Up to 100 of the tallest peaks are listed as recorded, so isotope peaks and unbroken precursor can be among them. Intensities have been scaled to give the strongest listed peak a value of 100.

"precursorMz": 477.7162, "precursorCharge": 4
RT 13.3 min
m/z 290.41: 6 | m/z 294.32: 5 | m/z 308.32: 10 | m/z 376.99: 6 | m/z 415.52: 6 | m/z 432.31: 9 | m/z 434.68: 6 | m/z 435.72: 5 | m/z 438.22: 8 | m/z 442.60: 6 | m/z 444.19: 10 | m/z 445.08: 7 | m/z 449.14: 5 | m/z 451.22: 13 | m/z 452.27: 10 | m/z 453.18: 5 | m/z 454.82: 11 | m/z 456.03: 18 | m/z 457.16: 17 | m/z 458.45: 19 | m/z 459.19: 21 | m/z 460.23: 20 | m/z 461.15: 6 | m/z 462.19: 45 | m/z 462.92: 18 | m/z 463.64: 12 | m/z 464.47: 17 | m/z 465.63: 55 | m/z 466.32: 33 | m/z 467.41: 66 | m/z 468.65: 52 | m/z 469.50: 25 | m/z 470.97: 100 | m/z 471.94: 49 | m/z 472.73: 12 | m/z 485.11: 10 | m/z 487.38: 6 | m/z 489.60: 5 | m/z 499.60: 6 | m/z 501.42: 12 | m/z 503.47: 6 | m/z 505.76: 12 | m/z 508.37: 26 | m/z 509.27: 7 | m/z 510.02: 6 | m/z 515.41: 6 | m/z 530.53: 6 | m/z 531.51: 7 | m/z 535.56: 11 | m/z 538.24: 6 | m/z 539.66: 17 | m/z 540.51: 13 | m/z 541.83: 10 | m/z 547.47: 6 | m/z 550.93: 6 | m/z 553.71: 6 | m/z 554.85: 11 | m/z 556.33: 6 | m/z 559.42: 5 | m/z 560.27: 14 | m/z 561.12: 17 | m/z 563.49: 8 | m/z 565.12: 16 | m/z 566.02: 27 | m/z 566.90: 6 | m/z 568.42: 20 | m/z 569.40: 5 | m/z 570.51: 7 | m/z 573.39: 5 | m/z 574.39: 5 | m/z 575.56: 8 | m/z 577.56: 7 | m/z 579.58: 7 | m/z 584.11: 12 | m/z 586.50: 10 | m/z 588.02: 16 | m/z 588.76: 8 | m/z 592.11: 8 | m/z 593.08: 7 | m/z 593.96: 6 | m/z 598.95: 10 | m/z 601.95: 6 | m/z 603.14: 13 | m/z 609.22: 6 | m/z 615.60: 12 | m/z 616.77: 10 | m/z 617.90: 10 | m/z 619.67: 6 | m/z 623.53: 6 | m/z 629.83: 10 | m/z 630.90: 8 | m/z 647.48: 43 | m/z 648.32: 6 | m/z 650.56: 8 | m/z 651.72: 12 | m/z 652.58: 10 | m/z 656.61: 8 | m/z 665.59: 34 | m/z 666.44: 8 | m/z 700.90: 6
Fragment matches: 647.48 [y11++]; 665.59 [b11++]; 566.02 [y10++]; 508.37 [y4 or y9++]; 629.83 [b10++]; 308.32 [b5++]
Proposed sequence: NKEDQYDHLDAADM[Oxidation]VK
Estimated confidence: 95%
Lower-ranked matches: none found
Theoretical neutral mass: 1906.8367 Da | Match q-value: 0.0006 | Source protein: Heat shock 70 kDa protein 4 (HSPA4, F6YZJ4) | Position in protein: 718-733 | Residues the ladder does not order: N1-Q5, D7-D10, A12-K16

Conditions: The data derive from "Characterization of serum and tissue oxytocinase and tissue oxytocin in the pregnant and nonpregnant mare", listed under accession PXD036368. The sample comes from Equus caballus. Protease: trypsin. Instrument: Orbitrap Fusion. Low-resolution MS/MS; allow 0.5 m/z on fragment masses.